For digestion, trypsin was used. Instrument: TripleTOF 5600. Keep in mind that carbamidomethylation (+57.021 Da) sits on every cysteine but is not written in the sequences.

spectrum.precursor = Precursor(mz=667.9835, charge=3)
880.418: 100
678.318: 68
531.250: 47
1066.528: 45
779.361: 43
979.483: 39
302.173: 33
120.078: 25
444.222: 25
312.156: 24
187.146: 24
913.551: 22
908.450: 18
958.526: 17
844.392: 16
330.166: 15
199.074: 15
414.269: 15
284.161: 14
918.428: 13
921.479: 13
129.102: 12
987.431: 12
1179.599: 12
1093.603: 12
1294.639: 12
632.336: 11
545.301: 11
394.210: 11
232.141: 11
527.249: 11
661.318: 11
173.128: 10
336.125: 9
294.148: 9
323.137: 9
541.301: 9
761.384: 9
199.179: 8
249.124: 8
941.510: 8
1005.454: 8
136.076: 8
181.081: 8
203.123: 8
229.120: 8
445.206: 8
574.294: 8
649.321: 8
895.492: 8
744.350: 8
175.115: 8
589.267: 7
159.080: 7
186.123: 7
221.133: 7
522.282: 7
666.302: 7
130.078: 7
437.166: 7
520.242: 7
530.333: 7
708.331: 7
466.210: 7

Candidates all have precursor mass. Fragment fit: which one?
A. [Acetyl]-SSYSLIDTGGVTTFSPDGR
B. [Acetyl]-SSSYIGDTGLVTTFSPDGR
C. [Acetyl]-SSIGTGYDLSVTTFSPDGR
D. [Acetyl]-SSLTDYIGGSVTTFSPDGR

Best fit: C
How many b and y ions does each candidate match? 7 for A, 7 for B, 12 for C and 9 for D.

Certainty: secure
Ion assignments:
m/z 880.42: y8
m/z 678.32: y6
m/z 531.25: y5
m/z 1066.53: y10
m/z 779.36: y7
m/z 979.48: y9
m/z 302.17: a3
m/z 120.08: Imm-F
m/z 444.22: y4
m/z 312.16: b3-H2O
m/z 330.17: b3
m/z 199.07: b2-H2O
m/z 918.43: b9-H2O
m/z 1179.60: y11
m/z 1294.64: y12
m/z 232.14: y2
m/z 527.25: b6-H2O
m/z 249.12: int TF
m/z 1005.45: b10-H2O
m/z 136.08: Imm-Y
m/z 229.12: int DL
m/z 437.17: int TGYD
m/z 708.33: b7